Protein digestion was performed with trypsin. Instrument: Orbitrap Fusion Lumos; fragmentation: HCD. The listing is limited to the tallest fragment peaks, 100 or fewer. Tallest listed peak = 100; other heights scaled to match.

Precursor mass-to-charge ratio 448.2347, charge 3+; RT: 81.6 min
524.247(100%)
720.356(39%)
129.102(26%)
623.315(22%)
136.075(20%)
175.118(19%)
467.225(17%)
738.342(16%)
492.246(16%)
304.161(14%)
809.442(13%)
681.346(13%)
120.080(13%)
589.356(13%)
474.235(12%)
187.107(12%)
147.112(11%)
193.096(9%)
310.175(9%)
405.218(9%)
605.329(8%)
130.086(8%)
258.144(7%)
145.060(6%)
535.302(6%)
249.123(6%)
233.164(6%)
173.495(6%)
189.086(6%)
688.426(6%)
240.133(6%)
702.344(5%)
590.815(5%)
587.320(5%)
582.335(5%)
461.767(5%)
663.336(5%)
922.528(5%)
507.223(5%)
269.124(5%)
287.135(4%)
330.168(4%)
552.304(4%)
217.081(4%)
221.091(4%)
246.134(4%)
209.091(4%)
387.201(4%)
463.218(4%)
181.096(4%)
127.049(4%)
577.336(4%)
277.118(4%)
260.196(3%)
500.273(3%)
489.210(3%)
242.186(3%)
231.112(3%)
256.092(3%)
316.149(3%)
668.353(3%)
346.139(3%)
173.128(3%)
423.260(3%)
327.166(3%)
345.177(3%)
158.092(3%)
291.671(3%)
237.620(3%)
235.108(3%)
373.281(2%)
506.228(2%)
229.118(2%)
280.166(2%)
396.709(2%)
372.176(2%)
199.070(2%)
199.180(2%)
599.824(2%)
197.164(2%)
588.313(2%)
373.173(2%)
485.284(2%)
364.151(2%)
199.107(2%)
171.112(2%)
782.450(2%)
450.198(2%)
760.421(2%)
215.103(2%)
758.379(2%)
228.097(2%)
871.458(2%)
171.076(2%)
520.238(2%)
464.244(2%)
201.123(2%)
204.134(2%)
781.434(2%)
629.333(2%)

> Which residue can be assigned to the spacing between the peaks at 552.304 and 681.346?
Observed 129.042, residue mass 129.043, matched to glutamate (E).

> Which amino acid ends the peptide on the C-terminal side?
Residue: lysine (K).

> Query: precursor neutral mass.
1341.682 Da, obtained as 3 × (m/z − 1.00728).

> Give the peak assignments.
147.112 y1+ +K
310.175 y2+ +Y
423.260 y3+ +L
552.304 y4+ +E
681.346 y5+ +E
809.442 y6+ +K
405.218 y6++
922.528 y7+ +L
461.767 y7++
535.302 y8++ +F
599.824 y9++ +E
145.060 b2+ +GS
129.102 y1-H2O+
130.086 y1-NH3+
663.336 y5-H2O+
396.709 y6-NH3++
590.815 y9-H2O++
127.049 b2-H2O+
256.092 b3-H2O+
387.201 b7-H2O++
346.139 int(SEF-H2O)
364.151 int(SEF)
372.176 int(EEL)
500.273 int(LKEE)
120.080 immonium F
136.075 immonium Y

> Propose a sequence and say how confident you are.
GSEFLKEELYK
Assignment confidence: 99%
Apparently also in the isolation window: KEFSIDVGYER (3+, m/z 448.23): y1+ 175.118, b2+ 258.144, y2+ 304.161, y3+ 467.225, b4+ 492.246, y4+ 524.247, b5+ 605.329, y5+ 623.315, b6+ 720.356, y6+ 738.342